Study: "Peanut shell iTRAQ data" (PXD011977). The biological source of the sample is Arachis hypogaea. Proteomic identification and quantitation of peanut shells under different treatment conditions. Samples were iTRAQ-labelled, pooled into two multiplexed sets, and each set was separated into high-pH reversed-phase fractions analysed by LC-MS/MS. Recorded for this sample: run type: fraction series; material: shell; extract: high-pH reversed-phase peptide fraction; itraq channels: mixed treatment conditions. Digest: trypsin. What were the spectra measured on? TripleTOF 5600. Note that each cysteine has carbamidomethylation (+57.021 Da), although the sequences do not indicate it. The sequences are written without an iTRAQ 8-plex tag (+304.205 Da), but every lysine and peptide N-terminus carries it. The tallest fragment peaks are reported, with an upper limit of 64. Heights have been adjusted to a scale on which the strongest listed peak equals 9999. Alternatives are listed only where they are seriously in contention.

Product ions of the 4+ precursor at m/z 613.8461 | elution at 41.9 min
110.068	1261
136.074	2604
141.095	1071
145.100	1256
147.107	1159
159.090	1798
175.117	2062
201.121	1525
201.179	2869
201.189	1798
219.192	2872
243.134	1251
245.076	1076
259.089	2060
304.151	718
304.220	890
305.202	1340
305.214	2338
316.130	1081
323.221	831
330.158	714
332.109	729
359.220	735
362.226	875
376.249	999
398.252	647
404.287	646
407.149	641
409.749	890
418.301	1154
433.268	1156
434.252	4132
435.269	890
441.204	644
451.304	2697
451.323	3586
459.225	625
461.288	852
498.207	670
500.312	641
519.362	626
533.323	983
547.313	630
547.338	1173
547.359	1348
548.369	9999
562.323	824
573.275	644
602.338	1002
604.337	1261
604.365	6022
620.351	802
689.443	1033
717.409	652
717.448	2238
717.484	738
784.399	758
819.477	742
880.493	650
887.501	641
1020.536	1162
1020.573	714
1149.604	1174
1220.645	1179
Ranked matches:
1. ELGITSDEALSLEELPK - 65%
2. ELGITSDEALSLEEIPK - 35%
Leucine and isoleucine cannot be told apart here.
Measured neutral mass: 2451.355 Da
Marked peaks, assuming the first: 451.32 [y1], 548.37 [y2], 434.25 [b1], 547.34 [b2], 604.37 [b3], 717.45 [b4], 1020.54 [b7], 1149.60 [b8], 1220.65 [b9], 887.50 [b6-18], 332.11 [SDE internal], 305.21 [tag ion]